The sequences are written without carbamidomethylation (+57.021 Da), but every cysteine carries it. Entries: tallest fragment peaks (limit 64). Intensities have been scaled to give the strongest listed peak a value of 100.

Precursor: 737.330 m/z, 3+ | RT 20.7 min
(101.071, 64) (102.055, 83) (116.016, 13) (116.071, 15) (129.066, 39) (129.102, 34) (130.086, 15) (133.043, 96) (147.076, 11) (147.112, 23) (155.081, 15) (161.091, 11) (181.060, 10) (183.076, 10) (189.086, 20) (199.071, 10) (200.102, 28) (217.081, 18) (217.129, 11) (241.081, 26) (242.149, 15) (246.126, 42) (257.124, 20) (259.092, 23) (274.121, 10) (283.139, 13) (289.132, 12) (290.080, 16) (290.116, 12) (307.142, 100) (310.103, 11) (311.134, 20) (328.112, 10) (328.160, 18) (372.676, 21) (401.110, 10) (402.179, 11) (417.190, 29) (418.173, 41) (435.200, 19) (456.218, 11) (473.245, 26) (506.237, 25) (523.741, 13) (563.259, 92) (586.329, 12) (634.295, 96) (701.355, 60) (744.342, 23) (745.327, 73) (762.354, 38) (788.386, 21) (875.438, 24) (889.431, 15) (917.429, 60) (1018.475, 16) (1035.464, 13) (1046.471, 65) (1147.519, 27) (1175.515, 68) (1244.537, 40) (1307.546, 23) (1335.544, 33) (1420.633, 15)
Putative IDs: no peptide assigned
Observed mass: 2208.968 Da

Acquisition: Source organism: Equus caballus. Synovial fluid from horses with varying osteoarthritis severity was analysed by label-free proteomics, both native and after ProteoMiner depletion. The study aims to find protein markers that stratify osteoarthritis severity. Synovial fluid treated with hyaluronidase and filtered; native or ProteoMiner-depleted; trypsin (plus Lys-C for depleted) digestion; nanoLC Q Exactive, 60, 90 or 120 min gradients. Sample details: material: synovial fluid; extract: ProteoMiner depleted. Peptides were generated by digestion with trypsin. Run on Q Exactive.